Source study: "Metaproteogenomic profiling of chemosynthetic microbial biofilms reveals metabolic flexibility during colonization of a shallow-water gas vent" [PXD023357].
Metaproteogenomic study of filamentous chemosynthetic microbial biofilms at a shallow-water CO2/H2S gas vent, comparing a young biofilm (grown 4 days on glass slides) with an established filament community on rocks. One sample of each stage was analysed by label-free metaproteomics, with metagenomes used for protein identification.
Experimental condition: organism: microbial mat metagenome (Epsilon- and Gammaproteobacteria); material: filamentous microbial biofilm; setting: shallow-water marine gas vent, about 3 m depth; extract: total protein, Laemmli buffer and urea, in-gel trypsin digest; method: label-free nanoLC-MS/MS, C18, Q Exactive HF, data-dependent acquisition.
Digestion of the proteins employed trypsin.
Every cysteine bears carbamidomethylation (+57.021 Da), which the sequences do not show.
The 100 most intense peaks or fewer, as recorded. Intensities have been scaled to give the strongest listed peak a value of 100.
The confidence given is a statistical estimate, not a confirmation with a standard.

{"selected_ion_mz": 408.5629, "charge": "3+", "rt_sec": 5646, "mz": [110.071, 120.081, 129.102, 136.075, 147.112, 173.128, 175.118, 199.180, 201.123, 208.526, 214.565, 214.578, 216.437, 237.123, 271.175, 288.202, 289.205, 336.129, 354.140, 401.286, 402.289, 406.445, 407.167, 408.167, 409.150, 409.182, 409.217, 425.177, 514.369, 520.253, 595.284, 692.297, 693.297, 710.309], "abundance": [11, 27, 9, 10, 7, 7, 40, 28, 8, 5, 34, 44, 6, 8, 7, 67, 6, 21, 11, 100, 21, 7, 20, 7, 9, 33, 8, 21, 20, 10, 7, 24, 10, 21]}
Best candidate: ESHALGDILIR
Assignment confidence: secure, 99%
Modifications: none | Elemental formula: C53H90N16O17 | Theoretical neutral mass: 1222.6670 Da | Error: -0.1 ppm | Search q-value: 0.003 | Precursor neutral mass: 1222.667 Da
Ion assignments: 401.286 y3, 288.202 y2, 175.118 y1, 692.297 b7-H2O, 710.309 b7, 336.129 b3-H2O, 402.289 y3 M+1, 425.177 b4, 514.369 y4, 354.140 b3, 110.071 imm H, 693.297 b7-H2O M+1, 520.253 b5-H2O, 409.217 internal-SHAL, 271.175 y2-NH3, 595.284 b6, 289.205 y2 M+1